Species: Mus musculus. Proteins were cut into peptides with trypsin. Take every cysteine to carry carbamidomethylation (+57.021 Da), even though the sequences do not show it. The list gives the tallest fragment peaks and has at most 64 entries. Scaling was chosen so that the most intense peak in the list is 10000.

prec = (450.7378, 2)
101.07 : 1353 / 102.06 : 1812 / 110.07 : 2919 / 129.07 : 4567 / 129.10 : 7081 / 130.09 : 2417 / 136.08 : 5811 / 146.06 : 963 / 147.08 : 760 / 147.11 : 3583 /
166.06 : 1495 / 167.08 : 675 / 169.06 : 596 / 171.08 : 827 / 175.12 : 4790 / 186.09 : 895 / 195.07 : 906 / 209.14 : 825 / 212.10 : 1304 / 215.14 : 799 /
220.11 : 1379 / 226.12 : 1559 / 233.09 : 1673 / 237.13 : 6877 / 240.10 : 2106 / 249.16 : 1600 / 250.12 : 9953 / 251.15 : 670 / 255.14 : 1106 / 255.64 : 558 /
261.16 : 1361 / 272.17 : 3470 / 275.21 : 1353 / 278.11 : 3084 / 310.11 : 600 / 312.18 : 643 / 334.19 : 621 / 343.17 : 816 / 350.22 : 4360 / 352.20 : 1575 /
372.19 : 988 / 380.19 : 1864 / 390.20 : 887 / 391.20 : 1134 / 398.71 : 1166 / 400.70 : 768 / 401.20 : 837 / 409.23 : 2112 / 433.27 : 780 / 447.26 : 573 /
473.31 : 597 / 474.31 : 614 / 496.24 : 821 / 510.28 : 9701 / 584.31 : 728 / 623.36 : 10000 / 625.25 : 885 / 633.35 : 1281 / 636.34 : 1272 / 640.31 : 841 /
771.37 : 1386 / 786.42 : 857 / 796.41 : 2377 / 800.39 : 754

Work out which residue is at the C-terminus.
It is arginine (R).

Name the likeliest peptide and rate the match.
NYITHPR (high, 99%)

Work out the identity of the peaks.
110.07 → imm(H)
136.08 → imm(Y)
175.12 → y1
215.14 → int. IT
250.12 → a2
255.14 → y2-NH3
255.64 → y4 2+
272.17 → y2
278.11 → b2
312.18 → y5 2+
334.19 → int. ITH-H2O
352.20 → int. ITH
391.20 → b3
409.23 → y3
510.28 → y4
623.36 → y5
786.42 → y6

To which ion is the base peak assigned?
The peak at m/z 623.36 is y5: the last 5 residues (ITHPR), charge 1+.

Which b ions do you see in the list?
b2 and b3.